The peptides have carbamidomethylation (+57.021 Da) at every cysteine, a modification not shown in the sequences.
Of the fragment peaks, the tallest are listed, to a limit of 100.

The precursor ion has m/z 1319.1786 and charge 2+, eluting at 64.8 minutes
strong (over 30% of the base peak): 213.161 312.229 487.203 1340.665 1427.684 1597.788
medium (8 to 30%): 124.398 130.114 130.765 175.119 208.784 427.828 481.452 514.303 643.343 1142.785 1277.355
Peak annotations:
175.12 → y1 +R
514.30 → y4 +LPE
643.34 → y5 +E
1340.67 → y11
1427.68 → y12 +S
1597.79 → y14 +GI
213.16 → b2 +LV
312.23 → b3 +V
487.20 → internal-LDEE
Best match: LVVLDEELEGISPDELKDELPER (very likely)
PTMs: none | Chemical formula: C115H189N27O43 | Mass error: -0.2 ppm | Share of listed intensity explained: 71% | Cleavages seen: 8 of 22 | Protein match: Glia maturation factor beta (GMFB, P60983) | Position in protein: 42-64

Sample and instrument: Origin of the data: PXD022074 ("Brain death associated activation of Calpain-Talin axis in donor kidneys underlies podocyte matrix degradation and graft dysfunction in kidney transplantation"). The sample originates from Homo sapiens. Recorded for this sample: run type: fraction series; material: kidney cortex biopsy, pooled; fraction: gel slice 22. The protease here was trypsin. MS/MS acquired on Q Exactive HF.